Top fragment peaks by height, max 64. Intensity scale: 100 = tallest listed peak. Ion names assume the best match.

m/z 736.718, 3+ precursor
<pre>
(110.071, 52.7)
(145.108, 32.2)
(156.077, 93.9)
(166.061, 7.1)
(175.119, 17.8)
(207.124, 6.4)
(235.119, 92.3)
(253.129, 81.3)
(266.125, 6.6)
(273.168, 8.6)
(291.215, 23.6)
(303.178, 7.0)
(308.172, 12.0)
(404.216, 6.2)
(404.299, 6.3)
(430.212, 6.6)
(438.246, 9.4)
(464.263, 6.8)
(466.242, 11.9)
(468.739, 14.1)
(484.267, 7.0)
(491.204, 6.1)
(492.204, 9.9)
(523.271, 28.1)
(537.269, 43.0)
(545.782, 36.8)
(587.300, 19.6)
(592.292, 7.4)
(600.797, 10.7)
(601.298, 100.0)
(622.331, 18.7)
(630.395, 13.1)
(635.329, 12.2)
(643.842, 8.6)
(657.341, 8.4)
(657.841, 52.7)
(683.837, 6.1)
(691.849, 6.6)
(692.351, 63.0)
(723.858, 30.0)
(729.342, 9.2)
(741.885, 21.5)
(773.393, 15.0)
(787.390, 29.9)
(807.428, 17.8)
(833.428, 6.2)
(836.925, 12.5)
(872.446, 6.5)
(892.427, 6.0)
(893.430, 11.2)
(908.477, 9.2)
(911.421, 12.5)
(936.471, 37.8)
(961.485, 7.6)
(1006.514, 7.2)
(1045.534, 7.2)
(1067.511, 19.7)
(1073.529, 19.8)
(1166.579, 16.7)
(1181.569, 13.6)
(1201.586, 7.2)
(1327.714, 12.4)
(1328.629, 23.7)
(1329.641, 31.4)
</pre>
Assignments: {"b7++": 601.298, "y1+": 156.077, "y2-H2O+": 235.119, "y2+": 253.129, "b8++": 657.841, "imm. H": 110.071, "b6++": 537.269, "b5+": 936.471, "intact tag": 145.108, "b10++": 787.390, "b6+": 1073.529, "b4+": 807.428, "b5++": 468.739, "b11++": 836.925, "a5+": 908.477, "b9-NH3++": 729.342, "b7-H2O++": 592.292, "a6+": 1045.534, "b7+": 1201.586, "internal HQ": 266.125, "internal C[Carbamidomethyl]VVA": 430.212, "b12++": 872.446, "b4++": 404.216}
Best match: [iTRAQ4plex]-K[iTRAQ4plex]TC[Carbamidomethyl]EEHQLC[Carbamidomethyl]VVAVLPH, 0.99
Calculated monoisotopic mass: 2207.1435 Da | Bonds covered: 10 of 15 | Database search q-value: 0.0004 | Protein: Protein disulfide-isomerase A6 (Pdia6, Q922R8) | Position in protein: 289-304 | Observed mass: 2207.132 Da | Peptide ends: one end was not made by the enzyme | Order taken from the database: K1-E4, C9-V10, V13-L14

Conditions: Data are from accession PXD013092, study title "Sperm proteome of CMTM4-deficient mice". Biological source: Mus musculus. Recorded for this sample: material: sperm; itraq mix: Cmtm4 knockout and wild type. Digestion of the proteins employed trypsin. Instrument: Q Exactive.